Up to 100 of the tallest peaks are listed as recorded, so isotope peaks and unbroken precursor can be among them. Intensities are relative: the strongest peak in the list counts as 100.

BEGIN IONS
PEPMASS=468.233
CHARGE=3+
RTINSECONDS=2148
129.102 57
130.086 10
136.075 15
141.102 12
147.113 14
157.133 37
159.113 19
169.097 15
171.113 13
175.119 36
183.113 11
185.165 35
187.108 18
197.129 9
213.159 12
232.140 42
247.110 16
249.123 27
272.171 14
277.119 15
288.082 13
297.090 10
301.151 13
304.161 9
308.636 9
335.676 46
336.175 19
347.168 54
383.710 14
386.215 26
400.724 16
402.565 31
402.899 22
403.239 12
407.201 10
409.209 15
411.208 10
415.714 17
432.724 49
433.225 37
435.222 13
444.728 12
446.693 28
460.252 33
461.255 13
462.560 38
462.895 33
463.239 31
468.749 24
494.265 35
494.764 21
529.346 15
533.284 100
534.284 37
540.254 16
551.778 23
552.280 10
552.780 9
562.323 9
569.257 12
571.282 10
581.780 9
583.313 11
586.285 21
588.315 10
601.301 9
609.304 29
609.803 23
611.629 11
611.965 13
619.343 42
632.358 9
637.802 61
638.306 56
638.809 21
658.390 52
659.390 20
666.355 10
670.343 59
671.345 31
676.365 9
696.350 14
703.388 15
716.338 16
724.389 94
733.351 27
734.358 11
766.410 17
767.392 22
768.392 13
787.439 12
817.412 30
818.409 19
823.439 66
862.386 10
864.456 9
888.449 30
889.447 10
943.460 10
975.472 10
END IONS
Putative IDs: {"KGN(deam)DVAFHFNPR": "95%"}
Calculated mass: 1401.6789 Da; Explained intensity: 40%; Backbone bonds with an ion: 10 of 11; Order taken from the database: G2-N3
Assigned peaks: 169.097 b2-NH3+, 175.119 y1+, 249.123 b5-H2O++, 272.171 y2+, 288.082 internal GN(deam)D, 301.151 b3+, 335.676 y5++, 336.175 y5++ 13C, 386.215 y3+, 409.209 y6++, 444.728 y7++, 462.560 p-NH3+++, 462.895 p-NH3+++ 13C, 494.265 y8++, 494.764 y8++ 13C, 533.284 y4+, 534.284 y4+ 13C, 551.778 y9++, 552.280 y9++ 13C, 552.780 y9++ 13C2, 569.257 b6-NH3+, 586.285 b6+, 637.802 y11++, 638.306 y11++ 13C, 638.809 y11++ 13C2, 670.343 y5+, 671.345 y5+ 13C, 733.351 b7+, 734.358 b7+ 13C, 817.412 y6+, 818.409 y6+ 13C, 888.449 y7+, 889.447 y7+ 13C

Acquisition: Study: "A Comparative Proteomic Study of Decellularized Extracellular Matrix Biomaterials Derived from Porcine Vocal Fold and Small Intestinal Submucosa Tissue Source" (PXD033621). Sample organism: Sus scrofa. Sample conditions: material: vocal fold; treatment: decellularized. The protein sample was treated with trypsin for digestion. Instrument = Orbitrap Fusion.